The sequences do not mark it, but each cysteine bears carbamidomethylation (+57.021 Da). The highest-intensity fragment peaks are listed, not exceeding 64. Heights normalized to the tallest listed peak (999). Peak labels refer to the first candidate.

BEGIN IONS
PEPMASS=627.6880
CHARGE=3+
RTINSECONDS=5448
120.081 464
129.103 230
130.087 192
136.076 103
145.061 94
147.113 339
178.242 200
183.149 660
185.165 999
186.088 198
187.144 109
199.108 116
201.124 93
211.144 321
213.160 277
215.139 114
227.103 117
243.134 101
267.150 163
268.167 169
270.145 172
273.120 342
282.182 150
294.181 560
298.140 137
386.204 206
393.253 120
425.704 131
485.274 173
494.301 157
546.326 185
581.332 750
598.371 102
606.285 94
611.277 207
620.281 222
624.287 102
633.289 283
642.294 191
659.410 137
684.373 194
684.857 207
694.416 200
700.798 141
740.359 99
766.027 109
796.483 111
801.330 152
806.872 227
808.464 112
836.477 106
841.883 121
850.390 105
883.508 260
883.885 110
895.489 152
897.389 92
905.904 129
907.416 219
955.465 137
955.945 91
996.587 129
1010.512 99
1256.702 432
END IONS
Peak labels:
129.103 → y(1)-H2O
130.087 → y(1)-NH3
136.076 → imm. Y
147.113 → y(1)
183.149 → a(2)
211.144 → b(2)
282.182 → b(3)
546.326 → y(6)
659.410 → y(7)
684.373 → y(13)-H2O++
684.857 → y(13)-NH3++
883.508 → y(9)
996.587 → y(10)
1256.702 → y(12)
ID: PLATLEPYLSHLAAGSIK
Assignment confidence: near certain
Calculated monoisotopic mass: 1880.0407 Da; Mass error: +0.8 ppm; Bonds covered: 8 of 17; Neutral mass: 1880.042 Da; Stretches of unproven order: P1-L2, T4-E6, P7-Y8, S10-H11, A13-I17

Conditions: Origin (species): Moorella thermoacetica ATCC 39073. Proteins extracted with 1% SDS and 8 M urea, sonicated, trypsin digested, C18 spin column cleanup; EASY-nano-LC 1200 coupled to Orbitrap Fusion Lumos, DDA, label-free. Sample details: strain: ATCC 39073. The proteins had been digested by trypsin. Tandem mass spectra were obtained on Orbitrap Fusion Lumos by means of HCD fragmentation.